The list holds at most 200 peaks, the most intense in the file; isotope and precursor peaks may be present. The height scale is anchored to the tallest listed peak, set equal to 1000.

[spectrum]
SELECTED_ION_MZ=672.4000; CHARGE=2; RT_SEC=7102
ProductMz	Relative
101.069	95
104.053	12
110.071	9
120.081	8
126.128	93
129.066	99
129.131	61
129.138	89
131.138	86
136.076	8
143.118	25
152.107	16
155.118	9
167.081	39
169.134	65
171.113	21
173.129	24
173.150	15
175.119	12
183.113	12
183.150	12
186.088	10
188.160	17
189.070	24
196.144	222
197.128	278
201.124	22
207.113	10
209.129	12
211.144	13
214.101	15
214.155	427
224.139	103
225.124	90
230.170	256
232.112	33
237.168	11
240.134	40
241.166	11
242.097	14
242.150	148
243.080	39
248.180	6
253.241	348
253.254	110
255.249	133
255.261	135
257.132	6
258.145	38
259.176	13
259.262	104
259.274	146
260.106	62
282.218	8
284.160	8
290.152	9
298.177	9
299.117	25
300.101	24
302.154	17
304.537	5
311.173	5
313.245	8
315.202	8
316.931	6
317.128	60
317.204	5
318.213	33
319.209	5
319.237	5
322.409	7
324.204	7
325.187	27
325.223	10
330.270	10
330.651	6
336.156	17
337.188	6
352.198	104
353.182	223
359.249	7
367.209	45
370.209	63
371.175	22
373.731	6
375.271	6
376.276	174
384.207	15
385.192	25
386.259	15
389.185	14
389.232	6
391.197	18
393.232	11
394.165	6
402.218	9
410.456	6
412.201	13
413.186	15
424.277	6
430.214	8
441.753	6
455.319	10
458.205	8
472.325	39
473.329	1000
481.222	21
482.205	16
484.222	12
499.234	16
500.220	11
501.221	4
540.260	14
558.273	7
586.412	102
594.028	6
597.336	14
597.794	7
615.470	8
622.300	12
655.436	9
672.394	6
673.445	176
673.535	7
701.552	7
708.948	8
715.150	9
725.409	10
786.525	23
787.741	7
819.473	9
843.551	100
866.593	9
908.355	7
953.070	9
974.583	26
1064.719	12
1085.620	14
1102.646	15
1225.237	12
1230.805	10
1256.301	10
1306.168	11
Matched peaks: y1 = 376.276, y2 = 473.329, y3 = 586.412, y5 = 786.525, y6 = 843.551, y7 = 974.583, y8 = 1102.646, b2 = 242.150, b3 = 370.209, b5 = 558.273, y1-NH3 = 359.249, y2-H2O = 455.319, y4-H2O = 655.436, y8-NH3 = 1085.620, b2-H2O = 224.139, b2-NH3 = 225.124, b3-H2O = 352.198, b3-NH3 = 353.182, b4-NH3 = 484.222, b5-H2O = 540.260, a1 = 101.069, a2 = 214.155, int(GL-CO) = 143.118, int(GL) = 171.113, int(LS-CO) = 173.129, int(LS-H2O) = 183.113, int(LP-CO) = 183.150, int(MG) = 189.070, int(LS) = 201.124, int(LP) = 211.144, int(QM-CO) = 232.112, int(GLS-H2O) = 240.134, int(GLS) = 258.145, int(QM) = 260.106, int(SLP) = 298.177, int(MGL) = 302.154, int(QMG) = 317.128, int(MGLS) = 389.185, int(IQMG) = 430.214, imm. M = 104.053, tag ion = 230.170, tag reporter = 126.128, tag reporter = 129.131, tag reporter = 129.138, tag reporter = 131.138
Sequence: QIQMGLSLPK(+229.16)
Assignment confidence: 0.99
PTMs: a TMT 6/10/11-plex tag on K10; Molecular formula: C57[13C]4H107N14[15N]O16S; Explained intensity: 57%; Bonds covered: 7 of 9; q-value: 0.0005; From protein: Vitellogenin (MGAL_10B083961, A0A8B6F3S5); Location: 1653-1662; Organism: Mytilus galloprovincialis; Precursor neutral mass: 1342.785 Da; Order not shown by the fragments: Q1-I2, L6-S7

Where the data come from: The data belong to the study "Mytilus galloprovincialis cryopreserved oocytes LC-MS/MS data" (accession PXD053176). In terms of species, the sample is from Mytilus galloprovincialis. Experimental condition: material: oocytes; multiplexed conditions: seawater control, DMSO 1.5 M, ethylene glycol 1.5 M, each cryoprotectant with flash freezing or monitored slow freezing; fraction: 4. Digest: trypsin. Which instrument? LTQ Orbitrap Elite.